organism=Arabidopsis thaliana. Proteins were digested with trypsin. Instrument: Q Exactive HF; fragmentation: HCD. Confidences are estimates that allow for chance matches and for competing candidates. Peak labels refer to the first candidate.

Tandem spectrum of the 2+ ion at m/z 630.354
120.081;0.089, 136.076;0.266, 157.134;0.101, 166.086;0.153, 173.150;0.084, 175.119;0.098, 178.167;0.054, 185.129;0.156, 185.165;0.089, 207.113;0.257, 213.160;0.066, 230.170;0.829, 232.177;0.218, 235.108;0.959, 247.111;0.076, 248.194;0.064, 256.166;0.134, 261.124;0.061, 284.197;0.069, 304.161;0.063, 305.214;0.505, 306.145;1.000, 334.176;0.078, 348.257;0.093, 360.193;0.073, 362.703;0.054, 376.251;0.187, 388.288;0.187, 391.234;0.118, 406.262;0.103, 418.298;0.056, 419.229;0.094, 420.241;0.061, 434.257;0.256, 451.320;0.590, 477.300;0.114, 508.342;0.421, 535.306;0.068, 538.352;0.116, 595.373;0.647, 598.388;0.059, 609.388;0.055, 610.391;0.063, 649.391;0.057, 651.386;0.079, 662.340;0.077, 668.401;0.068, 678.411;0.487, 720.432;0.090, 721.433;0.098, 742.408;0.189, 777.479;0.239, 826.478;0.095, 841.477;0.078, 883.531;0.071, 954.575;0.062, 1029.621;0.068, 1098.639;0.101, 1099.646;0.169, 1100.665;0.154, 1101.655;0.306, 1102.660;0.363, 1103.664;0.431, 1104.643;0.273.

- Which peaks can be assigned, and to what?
  m/z 451.32: y1 +K[TMTpro]
m/z 508.34: y2 +G
m/z 595.37: y3 +S
m/z 742.41: y4 +M[Oxidation]
m/z 841.48: y5 +V
m/z 235.11: b2 +YA
m/z 306.15: b3 +A
m/z 419.23: b4 +L
m/z 678.41: y4-CH4SO
m/z 362.70: y4-H2O++
m/z 777.48: y5-CH4SO
m/z 207.11: a2
m/z 391.23: a4
m/z 256.17: AAL internal
m/z 284.20: ALV internal
m/z 360.19: LVM[Oxidation] internal
m/z 136.08: Y immonium
m/z 305.21: cleaved tag

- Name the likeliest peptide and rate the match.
  * YAALVM[Oxidation]SGK[TMTpro] (prob. 99%)

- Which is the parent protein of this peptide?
  Carbamoyl phosphate synthase arginine-specific large chain, chloroplastic (CARB, Q42601), residues 969 to 977 (shared; other genes: 3).

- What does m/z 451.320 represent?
  Assignment for m/z 451.320: y1, i.e. the last residue (K), charge 1+.

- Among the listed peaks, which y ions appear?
  y1, y2, y3, y4 and y5.

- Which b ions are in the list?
  b2, b3 and b4.